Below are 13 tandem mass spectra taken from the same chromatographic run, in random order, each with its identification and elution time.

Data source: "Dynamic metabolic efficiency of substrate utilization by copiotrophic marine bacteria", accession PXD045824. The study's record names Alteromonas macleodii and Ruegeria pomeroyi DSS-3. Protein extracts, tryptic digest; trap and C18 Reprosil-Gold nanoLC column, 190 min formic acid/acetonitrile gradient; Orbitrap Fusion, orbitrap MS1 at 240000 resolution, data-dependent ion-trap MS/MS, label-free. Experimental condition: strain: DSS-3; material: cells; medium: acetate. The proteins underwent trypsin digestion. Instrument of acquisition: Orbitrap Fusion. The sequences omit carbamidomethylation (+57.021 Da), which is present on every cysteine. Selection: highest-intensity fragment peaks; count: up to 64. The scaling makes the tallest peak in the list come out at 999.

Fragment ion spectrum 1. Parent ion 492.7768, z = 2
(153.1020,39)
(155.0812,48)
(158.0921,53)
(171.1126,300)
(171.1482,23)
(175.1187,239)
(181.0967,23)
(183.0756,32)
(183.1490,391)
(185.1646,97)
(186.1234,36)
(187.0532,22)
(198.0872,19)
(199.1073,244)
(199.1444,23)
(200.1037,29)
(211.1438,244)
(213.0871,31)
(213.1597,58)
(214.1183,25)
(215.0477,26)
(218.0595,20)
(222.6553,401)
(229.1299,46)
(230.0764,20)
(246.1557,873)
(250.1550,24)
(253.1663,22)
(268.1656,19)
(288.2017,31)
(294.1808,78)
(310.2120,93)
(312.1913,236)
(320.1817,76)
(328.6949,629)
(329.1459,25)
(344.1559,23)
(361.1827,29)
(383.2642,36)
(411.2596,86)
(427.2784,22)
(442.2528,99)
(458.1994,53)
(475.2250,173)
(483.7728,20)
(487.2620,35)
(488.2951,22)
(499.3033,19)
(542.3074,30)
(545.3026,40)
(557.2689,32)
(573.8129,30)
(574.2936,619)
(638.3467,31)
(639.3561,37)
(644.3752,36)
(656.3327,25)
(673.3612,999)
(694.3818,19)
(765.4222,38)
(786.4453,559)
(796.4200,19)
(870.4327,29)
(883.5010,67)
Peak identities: y6 (673.3612), y2 (246.1557), y5 (574.2936), y7 (786.4453), internal PI-CO (183.1490), a2 (171.1126), b2 (199.1073), internal PI (211.1438), y1 (175.1187), b3 (312.1913), y4 (475.2250), y8^2 (442.2528), internal IV-CO (185.1646), internal PIV (310.2120), b4 (411.2596), b3-H2O (294.1808), y8 (883.5010), internal IV (213.1597), y4-NH3 (458.1994), y1-NH3 (158.0921), y2-NH3 (229.1299), a4 (383.2642), internal VN-CO (186.1234), y5-NH3 (557.2689), internal PIVVND (638.3467), y3 (361.1827), y6-NH3 (656.3327), internal VND (329.1459), internal VN (214.1183), internal VV (199.1444), b2-H2O (181.0967), internal VV-CO (171.1482), y3-NH3 (344.1559), internal ND (230.0764), prec-H2O^2 (483.7728)
Assignment: TPIVVNDAR, very strong, 99%
Eluted at 47.3 min

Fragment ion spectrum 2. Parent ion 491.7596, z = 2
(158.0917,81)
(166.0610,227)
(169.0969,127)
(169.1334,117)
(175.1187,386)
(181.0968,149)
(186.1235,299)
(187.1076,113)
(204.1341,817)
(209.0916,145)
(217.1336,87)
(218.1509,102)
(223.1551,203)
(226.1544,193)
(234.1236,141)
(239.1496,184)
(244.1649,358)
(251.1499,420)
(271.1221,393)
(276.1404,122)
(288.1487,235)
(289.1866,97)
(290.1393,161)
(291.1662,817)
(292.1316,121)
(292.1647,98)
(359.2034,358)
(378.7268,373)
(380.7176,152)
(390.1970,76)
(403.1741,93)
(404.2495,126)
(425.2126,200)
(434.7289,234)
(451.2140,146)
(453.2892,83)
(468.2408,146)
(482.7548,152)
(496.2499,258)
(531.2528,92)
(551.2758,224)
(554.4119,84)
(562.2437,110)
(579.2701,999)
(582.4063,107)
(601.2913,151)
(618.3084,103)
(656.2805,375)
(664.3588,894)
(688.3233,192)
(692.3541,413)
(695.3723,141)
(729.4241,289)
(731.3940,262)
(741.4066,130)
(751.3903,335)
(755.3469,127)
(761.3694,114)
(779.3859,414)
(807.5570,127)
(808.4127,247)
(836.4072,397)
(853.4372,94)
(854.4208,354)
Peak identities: b4 (579.2701), a5 (664.3588), y3 (291.1662), y2 (204.1341), b6 (779.3859), b5 (692.3541), b7 (836.4072), b2-NH3 (271.1221), a6 (751.3903), y2-H2O (186.1235), a7 (808.4127), b2 (288.1487), a4 (551.2758), b4^2 (290.1393), prec-H2O^2 (482.7548), b3 (451.2140), y6 (695.3723), y4 (404.2495), b6-H2O (761.3694), y2-NH3 (187.1076), b4-NH3 (562.2437), b6^2 (390.1970)
Assignment: MRYQISGK, very strong, 99%
Probably mixed in: EPVCASYR [z=2] - y1 (175.1187), y3 (425.2126), y4 (496.2499), y5 (656.2805), y6 (755.3469)
Eluted at 40.3 min

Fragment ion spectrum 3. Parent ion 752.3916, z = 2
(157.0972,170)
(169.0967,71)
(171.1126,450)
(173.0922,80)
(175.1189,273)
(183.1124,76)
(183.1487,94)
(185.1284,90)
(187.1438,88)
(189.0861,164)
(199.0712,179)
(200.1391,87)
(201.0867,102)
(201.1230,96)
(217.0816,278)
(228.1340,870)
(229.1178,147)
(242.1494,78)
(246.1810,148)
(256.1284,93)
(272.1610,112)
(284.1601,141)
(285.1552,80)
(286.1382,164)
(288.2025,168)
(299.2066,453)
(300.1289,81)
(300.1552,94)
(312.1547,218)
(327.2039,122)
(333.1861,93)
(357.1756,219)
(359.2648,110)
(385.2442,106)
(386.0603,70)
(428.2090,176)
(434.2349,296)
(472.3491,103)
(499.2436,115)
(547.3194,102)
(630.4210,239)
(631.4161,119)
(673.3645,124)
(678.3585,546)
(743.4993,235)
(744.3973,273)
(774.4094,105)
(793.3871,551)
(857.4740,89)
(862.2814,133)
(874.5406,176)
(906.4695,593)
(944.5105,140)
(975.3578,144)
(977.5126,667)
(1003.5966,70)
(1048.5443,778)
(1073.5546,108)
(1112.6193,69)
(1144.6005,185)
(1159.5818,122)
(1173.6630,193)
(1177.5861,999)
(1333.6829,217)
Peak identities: y11 (1177.5861), b3 (228.1340), y10 (1048.5443), y9 (977.5126), y8 (906.4695), y7 (793.3871), y6 (678.3585), a4 (299.2066), b2 (171.1126), y4 (434.2349), y1 (175.1189), internal AGVE (357.1756), y13 (1333.6829), internal GV (157.0972), internal GVE (286.1382), internal VE (229.1178), b4 (327.2039), y11-H2O (1159.5818), y5 (547.3194), internal EA (201.0867), internal VE-CO (201.1230), internal VEA (300.1552), y3 (333.1861), internal AL (185.1284), a3 (200.1391), internal EA-CO (173.0922)
Assignment: VAGVEAALDMITTGR, very strong, 99%
Probably mixed in: DTLGNQMISALLVK [z=2] - b2 (217.0816), y2 (246.1810), y3 (359.2648), y4 (472.3491), y6 (630.4210), y7 (743.4993), y8 (874.5406), y11 (1173.6630)
Eluted at 123.5 min

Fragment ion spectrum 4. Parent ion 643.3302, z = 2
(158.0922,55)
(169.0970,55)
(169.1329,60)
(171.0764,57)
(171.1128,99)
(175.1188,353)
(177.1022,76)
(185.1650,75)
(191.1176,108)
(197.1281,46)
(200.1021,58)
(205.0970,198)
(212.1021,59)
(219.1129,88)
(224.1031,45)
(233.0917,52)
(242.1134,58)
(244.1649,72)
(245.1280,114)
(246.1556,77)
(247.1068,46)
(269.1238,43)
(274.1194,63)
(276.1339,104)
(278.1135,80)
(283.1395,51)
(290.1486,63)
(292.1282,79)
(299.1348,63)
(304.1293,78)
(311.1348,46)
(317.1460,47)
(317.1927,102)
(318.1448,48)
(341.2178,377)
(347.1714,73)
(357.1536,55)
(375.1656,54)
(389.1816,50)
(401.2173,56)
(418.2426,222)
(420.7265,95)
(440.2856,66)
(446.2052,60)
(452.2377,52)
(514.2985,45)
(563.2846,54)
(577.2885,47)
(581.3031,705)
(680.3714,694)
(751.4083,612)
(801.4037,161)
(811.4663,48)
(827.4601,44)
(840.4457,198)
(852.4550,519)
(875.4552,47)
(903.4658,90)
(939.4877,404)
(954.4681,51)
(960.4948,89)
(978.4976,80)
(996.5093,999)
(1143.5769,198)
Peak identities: y10 (996.5093), y5 (581.3031), y6 (680.3714), y7 (751.4083), y8 (852.4550), y9 (939.4877), y1 (175.1188), y4 (418.2426), y11 (1143.5769), internal FG (205.0970), internal AF-CO (191.1176), internal AFG (276.1339), y3 (317.1927), internal AV (171.1128), internal AF (219.1129), y10-H2O (978.4976), internal FGS (292.1282), y2 (246.1556), internal FG-CO (177.1022), b4 (347.1714), b3 (290.1486), internal FGS-H2O (274.1194), y4-NH3 (401.2173), y1-NH3 (158.0922), internal GSTA (317.1460)
Assignment: AAFGSTAVYTAAR, very strong, 99%
Eluted at 67.5 min

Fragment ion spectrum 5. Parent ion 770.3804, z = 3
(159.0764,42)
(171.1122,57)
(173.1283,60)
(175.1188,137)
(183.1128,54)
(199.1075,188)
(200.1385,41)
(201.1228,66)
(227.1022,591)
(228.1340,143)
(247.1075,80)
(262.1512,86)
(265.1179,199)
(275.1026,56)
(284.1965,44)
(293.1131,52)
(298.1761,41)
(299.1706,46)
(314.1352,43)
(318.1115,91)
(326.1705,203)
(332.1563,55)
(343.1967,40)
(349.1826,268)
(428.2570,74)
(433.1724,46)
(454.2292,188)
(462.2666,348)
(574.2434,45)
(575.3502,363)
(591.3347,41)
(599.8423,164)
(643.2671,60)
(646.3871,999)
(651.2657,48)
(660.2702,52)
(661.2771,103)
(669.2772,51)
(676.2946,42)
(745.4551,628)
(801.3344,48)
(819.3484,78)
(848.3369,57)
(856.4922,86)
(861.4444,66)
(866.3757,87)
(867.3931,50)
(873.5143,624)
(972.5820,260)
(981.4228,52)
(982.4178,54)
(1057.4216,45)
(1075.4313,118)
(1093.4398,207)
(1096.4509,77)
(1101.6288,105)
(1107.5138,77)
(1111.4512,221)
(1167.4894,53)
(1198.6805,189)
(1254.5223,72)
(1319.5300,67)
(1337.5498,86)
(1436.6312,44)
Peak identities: y6 (646.3871), y7 (745.4551), y8 (873.5143), internal PE (227.1022), y5 (575.3502), y4 (462.2666), y3 (349.1826), y9 (972.5820), b11 (1111.4512), b11-H2O (1093.4398), internal PEV (326.1705), a2 (265.1179), y11 (1198.6805), internal PE-CO (199.1075), internal PEVQ (454.2292), y11^2 (599.8423), internal VQ (228.1340), y1 (175.1188), y10 (1101.6288), y8-NH3 (856.4922), y2 (262.1512), b13 (1337.5498), y8-H2O^2 (428.2570), b13-H2O (1319.5300), internal LS (201.1228), internal LS-CO (173.1283), b8-H2O (848.3369), b2-H2O (275.1026), y3-NH3 (332.1563), internal LS-H2O (183.1128), b13-H2O^2 (660.2702), b2 (293.1131), b13^2 (669.2772), internal QVA (299.1706), b4-H2O (433.1724), internal SPE (314.1352), b6-H2O (676.2946), internal GT (159.0764), internal VQ-CO (200.1385), y11-NH3^2 (591.3347)
Assignment: EYGTKDGDTGSPEVQVAILSSR, very strong, 99%
Probably mixed in: LGLSADDSFEDNVR [z=2] - b2 (171.1122), b3 (284.1965), y8 (981.4228), y9 (1096.4509), y10 (1167.4894), y11 (1254.5223)
Eluted at 84.1 min

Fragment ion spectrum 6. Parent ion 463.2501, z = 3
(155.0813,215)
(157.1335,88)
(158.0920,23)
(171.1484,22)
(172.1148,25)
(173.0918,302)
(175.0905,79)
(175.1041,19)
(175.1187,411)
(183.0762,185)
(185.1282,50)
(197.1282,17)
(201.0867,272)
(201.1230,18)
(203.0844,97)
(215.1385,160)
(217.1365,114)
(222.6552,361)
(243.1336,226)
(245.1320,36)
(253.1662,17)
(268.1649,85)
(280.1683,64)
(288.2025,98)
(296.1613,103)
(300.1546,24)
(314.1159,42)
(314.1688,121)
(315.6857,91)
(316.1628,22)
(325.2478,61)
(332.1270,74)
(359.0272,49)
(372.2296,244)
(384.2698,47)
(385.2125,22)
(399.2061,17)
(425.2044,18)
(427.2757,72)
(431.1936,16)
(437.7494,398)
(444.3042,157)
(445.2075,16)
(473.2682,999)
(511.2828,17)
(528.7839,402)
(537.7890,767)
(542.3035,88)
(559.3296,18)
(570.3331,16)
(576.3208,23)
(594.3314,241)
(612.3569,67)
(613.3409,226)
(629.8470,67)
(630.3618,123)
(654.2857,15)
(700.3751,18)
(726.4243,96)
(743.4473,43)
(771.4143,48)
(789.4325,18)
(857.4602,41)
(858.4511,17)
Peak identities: y8^2 (473.2682), y9^2 (537.7890), y1 (175.1187), y9-H2O^2 (528.7839), y7^2 (437.7494), y3^2 (222.6552), a2 (173.0918), b2 (201.0867), y6^2 (372.2296), y10^2 (594.3314), y5-NH3 (613.3409), internal LE (243.1336), b2-H2O (183.0762), internal LE-CO (215.1385), y3 (444.3042), y5 (630.3618), b3 (314.1688), internal MI-CO (217.1365), b3-H2O (296.1613), internal AM (203.0844), y6-NH3 (726.4243), y5^2 (315.6857), internal AL-CO (157.1335), y4-NH3 (542.3035), internal AM-CO (175.0905), internal EAM (332.1270), y3-NH3 (427.2757), y11^2 (629.8470), y5-H2O (612.3569), y4^2 (280.1683), internal AL (185.1282), y6 (743.4473), internal EAM-H2O (314.1159), y7-NH3 (857.4602), internal MI (245.1320), internal IAD (300.1546), y1-NH3 (158.0920), b4-H2O (425.2044), y4 (559.3296), internal MIAD (431.1936), internal LEAM (445.2075)
Assignment: EALEAMIADLRR, very strong, 99%
Eluted at 107.5 min

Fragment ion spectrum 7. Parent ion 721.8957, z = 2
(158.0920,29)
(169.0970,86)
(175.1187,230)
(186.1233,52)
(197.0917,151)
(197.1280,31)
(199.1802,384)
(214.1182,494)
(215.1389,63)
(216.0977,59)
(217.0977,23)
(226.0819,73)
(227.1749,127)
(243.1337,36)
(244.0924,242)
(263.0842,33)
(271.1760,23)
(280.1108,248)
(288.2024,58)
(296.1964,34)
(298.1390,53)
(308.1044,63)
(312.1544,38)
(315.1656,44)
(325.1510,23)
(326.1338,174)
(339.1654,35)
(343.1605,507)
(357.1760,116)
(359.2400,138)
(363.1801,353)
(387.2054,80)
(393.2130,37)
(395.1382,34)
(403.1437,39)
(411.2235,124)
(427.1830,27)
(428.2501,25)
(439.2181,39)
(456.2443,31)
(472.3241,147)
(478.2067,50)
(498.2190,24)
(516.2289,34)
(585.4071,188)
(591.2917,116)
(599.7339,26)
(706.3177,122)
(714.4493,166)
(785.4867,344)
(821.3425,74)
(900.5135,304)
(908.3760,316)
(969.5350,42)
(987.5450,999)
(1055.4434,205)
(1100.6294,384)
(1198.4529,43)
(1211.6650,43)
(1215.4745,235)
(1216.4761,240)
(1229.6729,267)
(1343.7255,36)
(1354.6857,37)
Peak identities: y9 (987.5450), b3 (343.1605), b2 (214.1182), y10 (1100.6294), y7 (785.4867), y8 (900.5135), y11 (1229.6729), internal NE (244.0924), y1 (175.1187), y5 (585.4071), b3-NH3 (326.1338), y6 (714.4493), b2-NH3 (197.0917), y4 (472.3241), y3 (359.2400), internal NEL (357.1760), internal NE-H2O (226.0819), internal EL-CO (215.1389), internal NE-CO (216.0977), y2 (288.2024), a2 (186.1233), a3 (315.1656), y11-H2O (1211.6650), y9-H2O (969.5350), b4-NH3 (439.2181), internal SDAE (403.1437), internal EL (243.1337), y12 (1343.7255), internal NEL-H2O (339.1654), b4 (456.2443), y1-NH3 (158.0920), a4 (428.2501), b3-H2O (325.1510), y2-NH3 (271.1760)
Assignment: VNELSDAEILAIR, very strong, 99%
Probably mixed in: LICFSDDLDGMR [z=2] - b2 (227.1749), y3 (363.1801), b3 (387.2054), y4 (478.2067), y5 (591.2917), y6 (706.3177), y7 (821.3425), y8 (908.3760), y9 (1055.4434), y10 (1215.4745)
Eluted at 101.0 min

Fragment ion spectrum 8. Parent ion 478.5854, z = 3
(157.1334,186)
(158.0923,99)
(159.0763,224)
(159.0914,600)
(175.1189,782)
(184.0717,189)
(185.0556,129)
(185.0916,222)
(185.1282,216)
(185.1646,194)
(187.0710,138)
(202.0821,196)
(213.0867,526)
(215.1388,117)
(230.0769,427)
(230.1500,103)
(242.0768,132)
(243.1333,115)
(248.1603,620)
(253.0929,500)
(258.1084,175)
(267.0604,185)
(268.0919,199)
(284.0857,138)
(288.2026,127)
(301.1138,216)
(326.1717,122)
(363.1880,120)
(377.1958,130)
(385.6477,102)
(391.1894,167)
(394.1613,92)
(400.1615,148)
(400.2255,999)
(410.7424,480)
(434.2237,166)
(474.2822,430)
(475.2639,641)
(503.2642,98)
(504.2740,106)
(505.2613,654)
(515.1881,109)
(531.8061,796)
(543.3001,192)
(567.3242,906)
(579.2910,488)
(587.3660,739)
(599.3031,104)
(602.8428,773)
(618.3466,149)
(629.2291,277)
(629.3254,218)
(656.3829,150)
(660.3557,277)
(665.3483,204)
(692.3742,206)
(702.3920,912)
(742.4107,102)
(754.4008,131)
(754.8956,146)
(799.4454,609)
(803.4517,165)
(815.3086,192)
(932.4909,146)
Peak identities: y9^2 (567.3242), y8^2 (531.8061), y1 (175.1189), y10^2 (602.8428), y7^2 (475.2639), y6^2 (410.7424), b2 (230.0769), y11^2 (660.3557), b3 (301.1138), a2 (202.0821), y4-NH3 (543.3001), internal DAA (258.1084), y6-NH3 (803.4517), y5-NH3 (656.3829), y7-NH3 (932.4909), b3-NH3 (284.0857), y1-NH3 (158.0923)
Assignment: NDAALEFLQTRR, very strong, 99%
Probably mixed in: SAPDIWLR [z=2] - b2 (159.0763), y2 (288.2026), y3 (474.2822), y4 (587.3660), y5 (702.3920), y6 (799.4454)
Eluted at 84.9 min

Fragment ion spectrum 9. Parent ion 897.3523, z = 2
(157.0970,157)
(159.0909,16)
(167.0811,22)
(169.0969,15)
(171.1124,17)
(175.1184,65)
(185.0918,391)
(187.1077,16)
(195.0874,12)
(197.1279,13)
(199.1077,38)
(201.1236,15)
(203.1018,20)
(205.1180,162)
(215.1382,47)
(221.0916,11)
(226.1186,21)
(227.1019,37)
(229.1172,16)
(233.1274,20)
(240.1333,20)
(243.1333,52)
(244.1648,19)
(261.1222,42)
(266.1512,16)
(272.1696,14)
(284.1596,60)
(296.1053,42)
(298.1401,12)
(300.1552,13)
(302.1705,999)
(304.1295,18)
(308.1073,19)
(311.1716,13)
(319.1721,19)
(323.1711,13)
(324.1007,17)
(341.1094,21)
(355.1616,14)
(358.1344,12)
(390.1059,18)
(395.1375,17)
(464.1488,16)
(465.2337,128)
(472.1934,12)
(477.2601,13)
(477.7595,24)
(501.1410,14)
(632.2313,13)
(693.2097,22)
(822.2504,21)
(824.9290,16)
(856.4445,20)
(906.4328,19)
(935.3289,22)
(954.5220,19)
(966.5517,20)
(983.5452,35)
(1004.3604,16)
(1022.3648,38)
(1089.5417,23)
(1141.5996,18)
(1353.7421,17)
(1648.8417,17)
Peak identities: y3 (302.1705), internal PS (185.0918), y2 (205.1180), internal PS-CO (157.0970), y4 (465.2337), y3-H2O (284.1596), b2 (243.1333), a2 (215.1382), internal YP (261.1222), internal CY-CO (296.1053), b10 (1022.3648), internal PS-H2O (167.0811), internal YP-CO (233.1274), internal FC (308.1073), internal GGDC (390.1059), internal CY (324.1007), internal SFC (395.1375), b10-H2O (1004.3604), y2-H2O (187.1077), b6 (632.2313), b3 (300.1552)
Assignment: LEGGDCSTDSFCYPSV, very strong, 99%
Eluted at 93.9 min

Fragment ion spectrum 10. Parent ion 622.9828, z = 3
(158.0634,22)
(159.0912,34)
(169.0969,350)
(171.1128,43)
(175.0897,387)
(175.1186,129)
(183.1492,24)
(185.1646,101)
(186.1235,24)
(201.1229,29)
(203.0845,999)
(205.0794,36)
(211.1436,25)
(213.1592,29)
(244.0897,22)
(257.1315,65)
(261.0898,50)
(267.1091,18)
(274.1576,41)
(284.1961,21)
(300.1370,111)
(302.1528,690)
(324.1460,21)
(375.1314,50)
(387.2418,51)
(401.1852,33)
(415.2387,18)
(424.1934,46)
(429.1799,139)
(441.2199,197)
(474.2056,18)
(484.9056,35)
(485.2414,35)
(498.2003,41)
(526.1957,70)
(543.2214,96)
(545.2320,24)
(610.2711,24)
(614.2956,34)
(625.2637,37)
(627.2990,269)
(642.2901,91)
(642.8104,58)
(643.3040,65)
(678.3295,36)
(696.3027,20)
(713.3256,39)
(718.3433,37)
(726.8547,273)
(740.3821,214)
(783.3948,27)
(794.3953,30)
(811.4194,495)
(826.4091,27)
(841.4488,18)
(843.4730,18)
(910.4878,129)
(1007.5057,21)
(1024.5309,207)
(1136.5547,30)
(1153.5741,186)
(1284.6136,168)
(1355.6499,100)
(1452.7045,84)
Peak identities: b2 (203.0845), b3 (302.1528), y6 (811.4194), a2 (175.0897), internal PA (169.0969), y12^2 (726.8547), y4 (627.2990), y5 (740.3821), y8 (1024.5309), y3 (441.2199), y9 (1153.5741), y10 (1284.6136), internal PAME (429.1799), y1 (175.1186), y7 (910.4878), internal PAM (300.1370), internal VI-CO (185.1646), y11 (1355.6499), internal PAMEN (543.2214), internal PAMENV (642.2901), y12 (1452.7045), y10^2 (642.8104), a4 (387.2418), internal ME (261.0898), internal MEN (375.1314), y3-NH3 (424.1934), internal AV (171.1128), a3 (274.1576), y12-NH3^2 (718.3433), y11^2 (678.3295), immonium W (159.0912), y9-NH3 (1136.5547), y6-NH3 (794.3953), internal VI (213.1592), y13^2 (783.3948), internal IP (211.1436), internal IP-CO (183.1492), y4-NH3 (610.2711), y8-NH3 (1007.5057), internal AVI (284.1961), internal WH (324.1460), b4 (415.2387), internal HE (267.1091)
Assignment: MAVIPAMENVALWHER, very strong, 99%
Eluted at 112.2 min

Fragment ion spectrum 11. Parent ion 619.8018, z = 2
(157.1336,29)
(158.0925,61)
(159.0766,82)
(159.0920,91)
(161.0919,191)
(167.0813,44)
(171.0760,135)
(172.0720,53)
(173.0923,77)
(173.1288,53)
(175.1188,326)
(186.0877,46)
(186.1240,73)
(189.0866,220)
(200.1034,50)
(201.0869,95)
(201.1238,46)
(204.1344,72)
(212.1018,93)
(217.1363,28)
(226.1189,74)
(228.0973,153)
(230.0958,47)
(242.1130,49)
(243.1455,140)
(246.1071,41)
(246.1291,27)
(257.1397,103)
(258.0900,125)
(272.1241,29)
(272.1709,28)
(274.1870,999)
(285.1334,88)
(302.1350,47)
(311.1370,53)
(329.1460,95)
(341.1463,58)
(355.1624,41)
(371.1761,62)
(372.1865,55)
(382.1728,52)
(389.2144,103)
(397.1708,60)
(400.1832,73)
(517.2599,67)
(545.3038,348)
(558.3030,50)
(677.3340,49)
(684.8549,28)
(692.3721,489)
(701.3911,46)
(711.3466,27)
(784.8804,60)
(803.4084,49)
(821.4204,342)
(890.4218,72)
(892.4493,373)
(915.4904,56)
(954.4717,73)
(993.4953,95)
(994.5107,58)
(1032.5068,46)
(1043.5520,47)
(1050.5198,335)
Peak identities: y2 (274.1870), y6 (692.3721), y8 (892.4493), y5 (545.3038), y7 (821.4204), y10 (1050.5198), y1 (175.1188), b2 (189.0866), a2 (161.0919), b3-H2O (228.0973), b2-H2O (171.0760), y3 (389.2144), internal AE (201.0869), y9 (993.4953), b4-H2O (329.1460), internal TG (159.0766), internal TA (173.0923), b5-H2O (400.1832), y1-NH3 (158.0925), y3-NH3 (372.1865), y7-H2O (803.4084), internal TAE (302.1350), y10-H2O (1032.5068), b3 (246.1071), internal GVD (272.1241)
Assignment: STGTAEFGVDVR, very strong, 99%
Eluted at 69.9 min

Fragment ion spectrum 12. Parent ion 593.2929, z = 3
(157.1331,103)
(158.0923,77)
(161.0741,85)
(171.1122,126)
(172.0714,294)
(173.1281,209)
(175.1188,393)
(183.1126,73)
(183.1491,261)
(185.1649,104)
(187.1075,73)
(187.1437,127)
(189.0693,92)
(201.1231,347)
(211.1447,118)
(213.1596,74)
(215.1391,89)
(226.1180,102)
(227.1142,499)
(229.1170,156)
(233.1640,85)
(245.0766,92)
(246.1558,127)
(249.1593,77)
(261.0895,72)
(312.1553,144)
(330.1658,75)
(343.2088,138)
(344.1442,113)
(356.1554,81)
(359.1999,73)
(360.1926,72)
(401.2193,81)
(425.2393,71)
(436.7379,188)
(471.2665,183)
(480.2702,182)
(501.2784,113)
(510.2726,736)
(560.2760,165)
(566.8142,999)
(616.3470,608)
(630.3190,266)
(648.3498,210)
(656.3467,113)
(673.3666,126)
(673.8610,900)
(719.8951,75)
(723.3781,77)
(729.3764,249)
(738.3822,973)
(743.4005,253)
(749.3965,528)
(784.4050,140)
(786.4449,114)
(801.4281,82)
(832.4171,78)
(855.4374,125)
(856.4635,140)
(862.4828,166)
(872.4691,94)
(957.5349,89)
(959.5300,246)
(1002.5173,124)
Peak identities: y11^2 (566.8142), y14^2 (738.3822), y13^2 (673.8610), y10^2 (510.2726), y12^2 (616.3470), y1 (175.1188), b3 (172.0714), y14-H2O^2 (729.3764), y9^2 (436.7379), y8-NH3 (784.4050), y3 (343.2088), y2 (246.1558), y6 (673.3666), y9-NH3 (855.4374), y10-NH3 (1002.5173), y6-NH3 (656.3467), internal EDV (344.1442), internal VI-CO (185.1649), y9 (872.4691), internal GM (189.0693), internal ED (245.0766), internal GM-CO (161.0741), y8 (801.4281), y8^2 (401.2193), y16^2 (832.4171), y1-NH3 (158.0923), internal VI (213.1596), internal ME (261.0895)
Assignment: GGGMEDVIFAGASSRPAR, very strong, 99%
Eluted at 85.0 min

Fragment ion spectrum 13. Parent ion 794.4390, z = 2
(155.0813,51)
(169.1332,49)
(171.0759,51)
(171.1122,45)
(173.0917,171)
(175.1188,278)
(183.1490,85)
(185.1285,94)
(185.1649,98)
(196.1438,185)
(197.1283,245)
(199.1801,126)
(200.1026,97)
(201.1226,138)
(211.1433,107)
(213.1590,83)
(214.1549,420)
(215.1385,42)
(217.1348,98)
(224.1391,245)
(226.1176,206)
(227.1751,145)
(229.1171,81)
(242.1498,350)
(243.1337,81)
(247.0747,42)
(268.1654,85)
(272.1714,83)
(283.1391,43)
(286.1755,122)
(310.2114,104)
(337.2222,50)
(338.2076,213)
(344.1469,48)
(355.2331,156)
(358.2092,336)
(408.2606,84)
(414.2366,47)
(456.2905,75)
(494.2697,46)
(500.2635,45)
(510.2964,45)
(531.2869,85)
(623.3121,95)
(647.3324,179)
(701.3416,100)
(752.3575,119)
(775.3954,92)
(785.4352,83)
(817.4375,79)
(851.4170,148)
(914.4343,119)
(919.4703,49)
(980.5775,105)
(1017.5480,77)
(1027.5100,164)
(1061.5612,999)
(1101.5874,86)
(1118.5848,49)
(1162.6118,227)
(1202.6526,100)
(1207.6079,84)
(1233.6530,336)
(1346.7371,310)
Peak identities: y9 (1061.5612), a2 (214.1549), b2 (242.1498), y11 (1233.6530), y12 (1346.7371), y1 (175.1188), b2-H2O (224.1391), y10 (1162.6118), b3-NH3 (338.2076), internal AT (173.0917), b3 (355.2331), y7 (851.4170), internal LI (227.1751), internal VE-CO (201.1226), internal LI-CO (199.1801), internal IAT (286.1755), y6 (752.3575), internal PL (211.1433), internal PLV (310.2114), internal LV-CO (185.1649), y5 (623.3121), internal IA (185.1285), y9^2 (531.2869), internal IAT-H2O (268.1654), internal PL-CO (183.1490), b4-H2O (408.2606), internal LV (213.1590), prec-H2O^2 (785.4352), internal VE (229.1171), internal AT-H2O (155.0813), b3-H2O (337.2222), y4 (494.2697), b5-NH3 (510.2964)
Assignment: QLIATPLVEEFTAR, very strong, 99%
Eluted at 118.5 min